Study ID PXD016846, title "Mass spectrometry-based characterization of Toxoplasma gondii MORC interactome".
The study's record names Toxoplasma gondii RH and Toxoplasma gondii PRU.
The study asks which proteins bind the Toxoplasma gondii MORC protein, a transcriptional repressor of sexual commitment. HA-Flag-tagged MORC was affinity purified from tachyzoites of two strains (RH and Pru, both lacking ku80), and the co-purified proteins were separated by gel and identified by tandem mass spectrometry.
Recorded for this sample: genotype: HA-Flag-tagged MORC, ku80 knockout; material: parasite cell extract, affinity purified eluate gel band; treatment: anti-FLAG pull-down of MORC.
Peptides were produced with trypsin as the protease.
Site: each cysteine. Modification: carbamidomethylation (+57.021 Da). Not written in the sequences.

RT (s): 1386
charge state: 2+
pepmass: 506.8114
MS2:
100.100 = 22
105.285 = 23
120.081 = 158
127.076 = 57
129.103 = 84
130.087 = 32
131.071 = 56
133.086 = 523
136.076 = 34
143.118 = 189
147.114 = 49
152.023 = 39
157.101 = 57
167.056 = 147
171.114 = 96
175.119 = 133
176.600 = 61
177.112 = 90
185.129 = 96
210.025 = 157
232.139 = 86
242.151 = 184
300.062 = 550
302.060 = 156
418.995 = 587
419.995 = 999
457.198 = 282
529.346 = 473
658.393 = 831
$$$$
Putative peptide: AAVLEIQLR
Assignment confidence: 0.40
Competing matches: GLALEALLGR [0.20]; anything else [0.40]
Different peptides fit this precursor.
Assignments (top candidate): 658.393 y5, 529.346 y4, 242.151 b3, 175.119 y1